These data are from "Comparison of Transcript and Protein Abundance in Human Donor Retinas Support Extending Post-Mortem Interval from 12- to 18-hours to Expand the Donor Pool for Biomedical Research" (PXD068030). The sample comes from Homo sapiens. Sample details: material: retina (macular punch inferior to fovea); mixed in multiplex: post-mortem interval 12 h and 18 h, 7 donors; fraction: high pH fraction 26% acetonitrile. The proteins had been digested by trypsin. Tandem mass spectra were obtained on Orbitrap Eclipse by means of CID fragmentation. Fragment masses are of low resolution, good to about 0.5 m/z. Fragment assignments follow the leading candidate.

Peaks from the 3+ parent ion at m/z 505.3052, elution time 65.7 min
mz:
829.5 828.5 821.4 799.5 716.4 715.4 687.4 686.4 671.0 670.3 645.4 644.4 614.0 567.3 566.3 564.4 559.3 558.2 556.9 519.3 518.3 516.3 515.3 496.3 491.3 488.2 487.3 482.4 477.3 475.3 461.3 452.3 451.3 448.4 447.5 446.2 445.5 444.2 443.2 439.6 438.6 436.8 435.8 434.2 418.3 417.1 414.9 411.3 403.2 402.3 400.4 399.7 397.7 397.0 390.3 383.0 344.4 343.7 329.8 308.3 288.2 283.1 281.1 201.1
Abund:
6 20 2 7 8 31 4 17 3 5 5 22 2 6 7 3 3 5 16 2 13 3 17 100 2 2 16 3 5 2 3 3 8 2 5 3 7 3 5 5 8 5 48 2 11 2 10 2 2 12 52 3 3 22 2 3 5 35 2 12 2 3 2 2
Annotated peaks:
m/z 308.3: b3++
m/z 343.7: b4++
m/z 400.4: b5++
m/z 402.3: y3
m/z 403.2: y3 isotope
m/z 414.9: y7++
m/z 435.8: b6++
m/z 515.3: y4
m/z 516.3: y4 isotope
m/z 518.3: b2
m/z 519.3: b2 isotope
m/z 556.9: b8++
m/z 644.4: y5
m/z 645.4: y5 isotope
m/z 670.3: b10++
m/z 686.4: b4
m/z 687.4: b4 isotope
m/z 715.4: y6
m/z 716.4: y6 isotope
m/z 799.5: b5
m/z 828.5: y7
m/z 829.5: y7 isotope
Putative peptide: (tmtpro)-VNPALAELNLR, firm, 99%
Chemical formula: C61[13C]7H117N17[15N]2O19
Intensity explained: 55%
Cleavages seen: 8 of 10
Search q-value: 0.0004
Neutral mass: 1512.894 Da